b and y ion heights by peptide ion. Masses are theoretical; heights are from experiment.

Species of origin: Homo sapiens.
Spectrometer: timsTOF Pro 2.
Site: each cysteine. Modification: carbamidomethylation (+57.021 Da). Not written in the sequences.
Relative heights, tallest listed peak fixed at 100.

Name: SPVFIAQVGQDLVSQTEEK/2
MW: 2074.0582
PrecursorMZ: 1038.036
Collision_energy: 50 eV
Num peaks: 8
431.229 100 b4
506.246 33 y4
615.350 36 b6
721.336 21 y6
743.409 43 b7
842.477 56 b8
1176.574 53 y10
1233.596 33 y11

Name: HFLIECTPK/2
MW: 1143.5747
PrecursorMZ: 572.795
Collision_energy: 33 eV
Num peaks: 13
244.166 80 y2
285.135 73 b2
345.213 25 y3
398.219 59 b3
505.244 70 y4
511.303 59 b4
634.286 57 y5
640.345 100 b5
747.371 66 y6
800.376 26 b6
860.455 98 y7
901.424 59 b7
1007.523 77 y8

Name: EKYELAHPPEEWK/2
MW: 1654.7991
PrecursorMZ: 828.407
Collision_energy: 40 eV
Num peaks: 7
663.335 70 b5
688.330 41 y5
734.372 88 b6
785.383 69 y6
871.431 100 b7
1106.563 49 y9
1323.622 67 b11

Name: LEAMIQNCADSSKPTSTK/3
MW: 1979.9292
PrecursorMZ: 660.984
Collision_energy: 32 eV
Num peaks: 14
314.171 54 b3
533.293 30 y5
648.298 54 y12²⁺
712.328 99 y13²⁺
748.420 62 y7
768.870 100 y14²⁺
834.390 65 y15²⁺
835.452 36 y8
869.909 56 y16²⁺
934.430 67 y17²⁺
950.479 31 y9
1021.516 4 y10
1181.547 62 y11
1295.590 42 y12

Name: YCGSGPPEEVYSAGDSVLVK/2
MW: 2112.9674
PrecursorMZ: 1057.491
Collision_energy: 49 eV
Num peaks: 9
468.155 100 b4
622.229 51 b6
717.414 38 y7
788.451 42 y8
875.483 87 y9
1076.435 56 b10
1137.615 78 y11
1266.658 64 y12
1397.568 46 b13

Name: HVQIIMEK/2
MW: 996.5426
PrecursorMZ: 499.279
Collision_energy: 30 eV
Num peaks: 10
237.135 84 b2
276.155 100 y2
365.193 48 b3
407.196 89 y3
478.277 70 b4
520.280 86 y4
591.361 85 b5
761.423 64 y6
851.444 36 b7
860.491 54 y7

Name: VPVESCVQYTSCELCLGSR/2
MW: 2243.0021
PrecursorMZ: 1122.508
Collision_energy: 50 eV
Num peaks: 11
425.239 76 b4
432.257 94 y4
512.271 26 b5
672.302 20 b6
771.371 25 b7
834.414 54 y7
899.429 61 b8
1062.492 83 b9
1081.476 39 y9
1345.588 47 y11
1473.646 100 y12

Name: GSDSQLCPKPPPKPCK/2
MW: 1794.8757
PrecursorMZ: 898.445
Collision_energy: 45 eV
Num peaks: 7
404.196 70 y3
588.262 59 b6
748.293 89 b7
823.449 100 y7
1048.597 63 y9
1208.628 54 y10
1392.694 43 b13

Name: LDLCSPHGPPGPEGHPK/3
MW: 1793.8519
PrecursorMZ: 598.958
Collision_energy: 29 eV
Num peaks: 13
409.711 75 y8²⁺
438.246 43 y4
555.278 48 y11²⁺
589.265 38 b5
603.804 100 y12²⁺
647.320 40 y13²⁺
664.341 41 y6
727.336 59 y14²⁺
783.878 74 y15²⁺
818.416 38 y8
841.391 63 y16²⁺
915.468 32 y9
972.490 44 y10

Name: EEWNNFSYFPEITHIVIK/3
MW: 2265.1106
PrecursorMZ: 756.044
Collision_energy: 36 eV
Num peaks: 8
525.321 61 y9²⁺
710.456 46 y6
723.903 100 y12²⁺
797.437 55 y13²⁺
1004.520 74 y16²⁺
1049.635 43 y9
1196.704 45 y10
1446.799 16 y12

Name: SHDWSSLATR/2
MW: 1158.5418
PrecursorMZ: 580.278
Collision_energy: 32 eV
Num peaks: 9
340.125 35 b3
460.288 26 y4
547.320 61 y5
613.237 42 b5
634.352 100 y6
700.269 7 b6
820.431 46 y7
884.390 78 b8
935.458 42 y8

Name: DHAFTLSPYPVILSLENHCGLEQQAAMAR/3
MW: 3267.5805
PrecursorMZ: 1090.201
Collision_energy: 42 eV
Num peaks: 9
324.130 68 b3
471.199 98 b4
572.246 88 b5
685.330 92 b6
686.316 18 y12²⁺
775.388 61 y7
1249.120 100 y22²⁺
1292.636 40 y23²⁺
1411.184 96 b25²⁺